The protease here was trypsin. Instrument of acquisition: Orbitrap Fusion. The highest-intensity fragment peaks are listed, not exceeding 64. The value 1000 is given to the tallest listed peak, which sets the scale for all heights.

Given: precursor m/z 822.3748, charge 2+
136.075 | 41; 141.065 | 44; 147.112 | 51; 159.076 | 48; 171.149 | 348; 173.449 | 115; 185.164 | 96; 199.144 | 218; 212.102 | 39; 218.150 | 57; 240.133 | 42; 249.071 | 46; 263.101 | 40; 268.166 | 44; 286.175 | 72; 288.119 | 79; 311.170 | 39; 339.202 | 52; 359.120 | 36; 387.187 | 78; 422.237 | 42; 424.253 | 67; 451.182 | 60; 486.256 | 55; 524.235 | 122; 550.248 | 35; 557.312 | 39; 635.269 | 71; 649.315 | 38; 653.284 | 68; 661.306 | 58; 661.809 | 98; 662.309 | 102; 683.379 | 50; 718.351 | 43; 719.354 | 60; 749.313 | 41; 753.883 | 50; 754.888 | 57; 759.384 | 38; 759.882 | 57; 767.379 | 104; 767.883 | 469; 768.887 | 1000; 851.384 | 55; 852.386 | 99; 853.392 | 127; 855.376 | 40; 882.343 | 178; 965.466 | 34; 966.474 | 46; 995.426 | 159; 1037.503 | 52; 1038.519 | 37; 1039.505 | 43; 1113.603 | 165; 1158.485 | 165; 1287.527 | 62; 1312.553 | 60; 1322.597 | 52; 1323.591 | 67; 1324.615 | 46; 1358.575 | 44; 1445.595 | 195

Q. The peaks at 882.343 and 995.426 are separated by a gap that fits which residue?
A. A difference of 113.083 is observed; it matches leucine or isoleucine (L/I), residue mass 113.084.

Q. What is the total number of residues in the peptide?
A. Its length is 14 residues.

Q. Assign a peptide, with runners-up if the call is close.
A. VVSAEYLNDEKFDD
Match confidence: near certain, 99%

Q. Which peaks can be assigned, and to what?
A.
imm(Y): 136.075
a2: 171.149
b2: 199.144
y2: 249.071
b3-H2O: 268.166
b3: 286.175
SAE internal: 288.119
b4-H2O: 339.202
NDE internal: 359.120
VSAE internal: 387.187
SAEY internal: 451.182
b5: 486.256
y4: 524.235
y5-H2O: 635.269
b6: 649.315
y5: 653.284
y7: 882.343
y8: 995.426
y9: 1158.485
y10: 1287.527
y11: 1358.575
y12: 1445.595

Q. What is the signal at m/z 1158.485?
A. m/z 1158.485 is assigned as y9, that is, the last 9 residues (YLNDEKFDD), charge 1+.

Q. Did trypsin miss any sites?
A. Number missed: 1, directly after K11.

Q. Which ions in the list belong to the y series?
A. y2, y4, y5, y7, y8, y9, y10, y11 and y12.